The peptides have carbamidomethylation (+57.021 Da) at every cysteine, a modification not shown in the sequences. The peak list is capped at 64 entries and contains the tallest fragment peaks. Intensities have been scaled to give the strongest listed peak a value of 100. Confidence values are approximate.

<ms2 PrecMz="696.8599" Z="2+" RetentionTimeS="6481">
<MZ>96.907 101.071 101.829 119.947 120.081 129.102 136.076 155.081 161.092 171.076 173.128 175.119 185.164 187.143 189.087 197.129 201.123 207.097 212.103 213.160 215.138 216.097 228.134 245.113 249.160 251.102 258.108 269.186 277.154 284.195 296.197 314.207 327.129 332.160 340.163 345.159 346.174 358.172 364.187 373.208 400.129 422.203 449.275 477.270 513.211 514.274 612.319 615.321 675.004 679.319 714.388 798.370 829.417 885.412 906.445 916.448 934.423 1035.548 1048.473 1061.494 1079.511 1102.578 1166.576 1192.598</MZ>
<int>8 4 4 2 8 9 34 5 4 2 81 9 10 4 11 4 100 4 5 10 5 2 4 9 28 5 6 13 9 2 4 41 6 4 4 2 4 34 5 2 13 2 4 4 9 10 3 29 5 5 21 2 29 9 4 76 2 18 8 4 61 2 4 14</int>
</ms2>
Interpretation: SLLYSDITRPGGN
How sure: fairly confident
Next best: none
Elemental formula: C60H97N17O21
Precursor mass error: +0.5 ppm
Intensity explained: 65%
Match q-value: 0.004
Source protein: Allophycocyanin subunit beta (NIES30_01780, A0A1U7JAP1)
Position in protein: 59-71
Neutral mass: 1391.705 Da
Specificity: one end was not made by the enzyme
Residues the ladder does not order: S1-L2, I7-N13
Annotated peaks: 714.388 is y7 | 829.417 is y8 +D | 916.448 is y9 +S | 1079.511 is y10 +Y | 1192.598 is y11 +L | 201.123 is b2 +SL | 314.207 is b3 +L | 477.270 is b4 +Y | 327.129 is y4-NH3 | 1061.494 is y10-H2O | 296.197 is b3-H2O | 173.128 is a2 | 449.275 is a4 | 155.081 is internal-PG | 187.143 is internal-IT-CO | 197.129 is internal-IT-H2O | 212.103 is internal-PGG | 215.138 is internal-IT | 249.160 is internal-LY-CO | 251.102 is internal-YS | 277.154 is internal-LY | 346.174 is internal-LYS-H2O | 364.187 is internal-LYS | 136.076 is imm. Y

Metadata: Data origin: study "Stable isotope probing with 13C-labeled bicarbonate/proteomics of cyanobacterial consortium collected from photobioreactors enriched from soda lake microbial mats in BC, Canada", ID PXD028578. Sample from Phormidium sp. OSCR. Conditions of this sample: material: cell pellet; treatment: 13C-bicarbonate (2% 13C); setting: stirred photobioreactor, 16:8 h light:dark. Protein digestion was performed with trypsin. The measurements used Q Exactive as the mass spectrometer and HCD for fragmentation.